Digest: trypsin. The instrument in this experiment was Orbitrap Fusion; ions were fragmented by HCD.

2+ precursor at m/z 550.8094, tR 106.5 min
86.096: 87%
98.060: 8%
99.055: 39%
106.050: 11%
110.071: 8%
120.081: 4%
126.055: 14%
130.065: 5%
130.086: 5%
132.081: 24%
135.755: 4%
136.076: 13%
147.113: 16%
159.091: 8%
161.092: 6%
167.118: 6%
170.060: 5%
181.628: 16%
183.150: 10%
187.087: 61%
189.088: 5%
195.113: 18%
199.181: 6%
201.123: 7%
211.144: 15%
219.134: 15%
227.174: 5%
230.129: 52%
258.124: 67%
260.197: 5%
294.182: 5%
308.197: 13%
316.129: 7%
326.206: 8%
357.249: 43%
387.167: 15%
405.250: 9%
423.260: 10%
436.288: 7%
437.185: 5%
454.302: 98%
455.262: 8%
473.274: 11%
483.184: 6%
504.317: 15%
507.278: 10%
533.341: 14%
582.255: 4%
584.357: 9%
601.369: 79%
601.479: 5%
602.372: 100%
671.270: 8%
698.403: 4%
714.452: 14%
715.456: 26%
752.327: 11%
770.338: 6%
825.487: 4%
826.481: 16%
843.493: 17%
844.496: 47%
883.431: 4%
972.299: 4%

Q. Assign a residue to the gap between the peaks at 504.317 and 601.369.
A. The observed gap, 97.052, agrees with the residue mass of proline (P), 97.053.

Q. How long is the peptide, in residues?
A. 9 residues in total.

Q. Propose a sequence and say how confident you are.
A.
- AWELPPLFK (near certain)

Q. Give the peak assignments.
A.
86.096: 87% immonium L/I
98.060: 8% ?
99.055: 39% ?
106.050: 11% ?
110.071: 8% ?
120.081: 4% immonium F
126.055: 14% ?
130.065: 5% ?
130.086: 5% y1-NH3
132.081: 24% ?
135.755: 4% ?
136.076: 13% ?
147.113: 16% y1
159.091: 8% immonium W
161.092: 6% ?
167.118: 6% ?
170.060: 5% ?
181.628: 16% ?
183.150: 10% ?
187.087: 61% ?
189.088: 5% ?
195.113: 18% ?
199.181: 6% ?
201.123: 7% ?
211.144: 15% ?
219.134: 15% ?
227.174: 5% ?
230.129: 52% a2
258.124: 67% b2
260.197: 5% ?
294.182: 5% y2
308.197: 13% LPP internal
316.129: 7% ?
326.206: 8% ?
357.249: 43% ?
387.167: 15% b3
405.250: 9% ?
423.260: 10% ?
436.288: 7% ?
437.185: 5% ?
454.302: 98% ?
455.262: 8% PPLF internal
473.274: 11% ?
483.184: 6% ?
504.317: 15% y4
507.278: 10% ?
533.341: 14% ?
582.255: 4% ?
584.357: 9% ?
601.369: 79% y5
601.479: 5% ?
602.372: 100% ?
671.270: 8% ?
698.403: 4% ?
714.452: 14% y6
715.456: 26% ?
752.327: 11% ?
770.338: 6% ?
825.487: 4% y7-H2O
826.481: 16% y7-NH3
843.493: 17% y7
844.496: 47% ?
883.431: 4% ?
972.299: 4% ?

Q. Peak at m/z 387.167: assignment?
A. What appears at m/z 387.167 is b3, namely the first 3 residues (AWE), charge 1+.